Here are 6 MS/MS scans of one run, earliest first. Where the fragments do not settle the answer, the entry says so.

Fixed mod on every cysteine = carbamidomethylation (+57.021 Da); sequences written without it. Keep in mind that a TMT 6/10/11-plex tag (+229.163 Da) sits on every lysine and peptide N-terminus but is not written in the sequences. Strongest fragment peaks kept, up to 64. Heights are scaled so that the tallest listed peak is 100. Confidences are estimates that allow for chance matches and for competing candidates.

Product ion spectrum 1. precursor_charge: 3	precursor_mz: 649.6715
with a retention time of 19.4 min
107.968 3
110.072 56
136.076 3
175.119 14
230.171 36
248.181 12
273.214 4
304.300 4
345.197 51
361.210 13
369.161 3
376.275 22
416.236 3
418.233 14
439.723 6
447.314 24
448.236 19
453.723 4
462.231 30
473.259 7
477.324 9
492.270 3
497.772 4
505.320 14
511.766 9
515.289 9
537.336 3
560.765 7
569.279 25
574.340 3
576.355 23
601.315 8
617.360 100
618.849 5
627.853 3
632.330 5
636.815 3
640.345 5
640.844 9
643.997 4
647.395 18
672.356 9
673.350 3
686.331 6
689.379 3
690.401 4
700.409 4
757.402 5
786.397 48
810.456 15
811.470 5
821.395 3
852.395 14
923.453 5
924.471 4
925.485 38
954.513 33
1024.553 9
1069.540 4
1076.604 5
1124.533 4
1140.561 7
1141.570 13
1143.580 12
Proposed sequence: QN[+0.9840]GAANHVDYAAEK
Estimated confidence: fairly high
Other contenders: Q[+0.9840]NGAANHVDYAAEK (very low)
The peaks do not settle the modification site.
What each peak is (top candidate):
ion	m/z
imm. H	110.072
imm. Y	136.076
whole tag	230.171
y1	376.275
b7-NH3 2+	453.723
b7 2+	462.231
b2	473.259
y2	505.320
b8 2+	511.766
b9-NH3 2+	560.765
b9 2+	569.279
y3	576.355
b4	601.315
precursor-NH3 3+	643.997
y4	647.395
b5	672.356
b11 2+	686.331
b6	786.397
y5	810.456
b7	923.453
y6	925.485
y7	1024.553

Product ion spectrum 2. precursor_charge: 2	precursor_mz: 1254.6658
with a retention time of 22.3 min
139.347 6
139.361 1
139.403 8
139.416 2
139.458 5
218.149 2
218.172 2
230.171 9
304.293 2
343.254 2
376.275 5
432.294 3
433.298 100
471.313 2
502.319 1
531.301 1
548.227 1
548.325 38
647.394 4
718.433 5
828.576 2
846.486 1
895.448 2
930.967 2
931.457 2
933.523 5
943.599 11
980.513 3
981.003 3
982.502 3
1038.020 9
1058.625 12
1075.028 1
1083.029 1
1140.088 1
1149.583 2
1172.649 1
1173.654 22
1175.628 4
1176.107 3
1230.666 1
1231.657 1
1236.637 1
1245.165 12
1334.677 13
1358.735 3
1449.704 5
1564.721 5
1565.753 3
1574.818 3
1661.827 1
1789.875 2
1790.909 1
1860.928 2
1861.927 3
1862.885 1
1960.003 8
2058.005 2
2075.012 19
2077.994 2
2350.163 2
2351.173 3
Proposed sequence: IQKDDDGQSESQAVN[+0.9840]GK via the M+1 peak
Estimated confidence: fairly high
What each peak is:
ion	m/z
whole tag	230.171
b1	343.254
y1	376.275
y2	433.298
b2	471.313
y3-NH3	531.301
y3	548.325
y4	647.394
y5	718.433
b3	828.576
y6	846.486
b12 2+	895.448
b13 2+	930.967
y7	933.523
b4	943.599
b14 2+	980.513
b15 2+	1038.020
b5	1058.625
y16 2+	1083.029
y9	1149.583
b6	1173.654
b7	1230.666
precursor-H2O 2+	1245.165
y11	1334.677
b8	1358.735
y12	1449.704
y13	1564.721
b10	1574.818
b11	1661.827
b12	1789.875
b13	1860.928
b13 M+1	1861.927
b14	1960.003
b15-NH3	2058.005
b15	2075.012

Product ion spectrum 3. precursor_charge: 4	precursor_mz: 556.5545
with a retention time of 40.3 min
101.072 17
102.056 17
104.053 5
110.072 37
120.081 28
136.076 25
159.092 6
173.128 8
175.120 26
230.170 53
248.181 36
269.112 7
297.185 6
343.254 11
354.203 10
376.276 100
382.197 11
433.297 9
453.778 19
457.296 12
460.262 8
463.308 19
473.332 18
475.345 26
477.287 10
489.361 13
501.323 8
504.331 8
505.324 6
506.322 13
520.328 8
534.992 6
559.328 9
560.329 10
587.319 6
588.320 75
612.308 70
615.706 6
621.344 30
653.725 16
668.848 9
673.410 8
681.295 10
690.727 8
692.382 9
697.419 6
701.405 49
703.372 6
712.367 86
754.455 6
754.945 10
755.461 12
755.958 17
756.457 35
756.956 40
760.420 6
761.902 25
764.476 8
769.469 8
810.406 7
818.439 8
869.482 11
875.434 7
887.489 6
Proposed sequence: ETQIVSLPQEENEVK with a sodium ion in place of a proton (+21.982 Da) (unlocalised)
Estimated confidence: fairly high
What each peak is:
ion	m/z
imm. Q	101.072
imm. E	102.056
whole tag	230.170
y1	376.276
b2	460.262
y2	475.345
a3	560.329
b3	588.320
y8 2+	612.308
y9 2+	668.848
a4	673.410
b4	701.405
y10 2+	712.367
y11 2+	761.902
y12 2+	818.439

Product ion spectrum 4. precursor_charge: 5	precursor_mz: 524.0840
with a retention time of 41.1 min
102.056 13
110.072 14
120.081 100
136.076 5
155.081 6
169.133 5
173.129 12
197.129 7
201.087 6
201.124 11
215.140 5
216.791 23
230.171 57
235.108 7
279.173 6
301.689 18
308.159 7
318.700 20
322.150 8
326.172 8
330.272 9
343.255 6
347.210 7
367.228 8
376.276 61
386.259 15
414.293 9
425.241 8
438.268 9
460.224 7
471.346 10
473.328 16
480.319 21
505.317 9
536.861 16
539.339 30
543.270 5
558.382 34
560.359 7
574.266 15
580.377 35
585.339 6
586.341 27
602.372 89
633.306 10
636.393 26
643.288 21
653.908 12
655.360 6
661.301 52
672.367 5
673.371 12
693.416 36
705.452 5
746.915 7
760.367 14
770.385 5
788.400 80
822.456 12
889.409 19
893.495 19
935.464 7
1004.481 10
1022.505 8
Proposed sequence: HAFSPVASVESASGEVLHSPK + a sodium ion in place of a proton (+21.982 Da) (site open)
Estimated confidence: low
What each peak is:
ion	m/z
imm. E	102.056
imm. H	110.072
imm. F	120.081
whole tag	230.171
b1	367.228
y1	376.276
b2	438.268
y2	473.328
y3	560.359
b3	585.339
b4	672.367

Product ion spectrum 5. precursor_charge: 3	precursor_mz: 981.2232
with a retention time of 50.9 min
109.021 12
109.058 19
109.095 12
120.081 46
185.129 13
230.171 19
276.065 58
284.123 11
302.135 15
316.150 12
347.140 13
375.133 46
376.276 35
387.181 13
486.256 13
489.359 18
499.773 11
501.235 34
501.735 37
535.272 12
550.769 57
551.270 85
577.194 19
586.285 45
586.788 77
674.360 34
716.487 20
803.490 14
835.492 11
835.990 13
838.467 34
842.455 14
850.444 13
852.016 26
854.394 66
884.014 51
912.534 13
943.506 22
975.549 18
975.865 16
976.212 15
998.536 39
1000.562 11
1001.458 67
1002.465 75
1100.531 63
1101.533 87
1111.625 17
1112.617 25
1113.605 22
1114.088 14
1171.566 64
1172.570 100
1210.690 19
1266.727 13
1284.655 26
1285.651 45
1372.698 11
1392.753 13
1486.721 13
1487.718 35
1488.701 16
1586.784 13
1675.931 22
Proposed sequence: GIEGAQASPLIPGAGEIINADNIIK and a sodium ion in place of a proton (+21.982 Da), position not fixed by the fragments
Estimated confidence: low
What each peak is:
ion	m/z
whole tag	230.171
y1	376.276
y2	489.359
y4	716.487
y14 2+	838.467
b8	943.506
precursor-NH3 3+	975.549
b11	1266.727
y14	1675.931

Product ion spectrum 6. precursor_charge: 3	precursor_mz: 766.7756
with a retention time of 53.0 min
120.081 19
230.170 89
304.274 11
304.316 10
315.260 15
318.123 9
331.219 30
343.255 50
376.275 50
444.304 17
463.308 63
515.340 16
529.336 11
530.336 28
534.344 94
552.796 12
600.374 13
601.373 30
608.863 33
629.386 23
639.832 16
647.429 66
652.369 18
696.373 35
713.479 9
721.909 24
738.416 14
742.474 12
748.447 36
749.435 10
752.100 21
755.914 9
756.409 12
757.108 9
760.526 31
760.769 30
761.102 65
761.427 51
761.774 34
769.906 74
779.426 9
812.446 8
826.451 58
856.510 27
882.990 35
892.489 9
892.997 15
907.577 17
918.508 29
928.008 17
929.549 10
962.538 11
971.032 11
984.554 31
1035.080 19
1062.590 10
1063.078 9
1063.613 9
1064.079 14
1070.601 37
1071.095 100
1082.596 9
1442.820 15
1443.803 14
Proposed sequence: no reliable match

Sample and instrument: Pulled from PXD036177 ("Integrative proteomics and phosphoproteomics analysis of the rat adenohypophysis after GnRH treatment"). This one is from Rattus norvegicus. Sample conditions: material: adenohypophysis; multiplexed conditions: negative control and GnRH (gonadorelin) treated. Cleaved with trypsin. For these measurements the instrument was Q Exactive HF and fragmentation was done by HCD.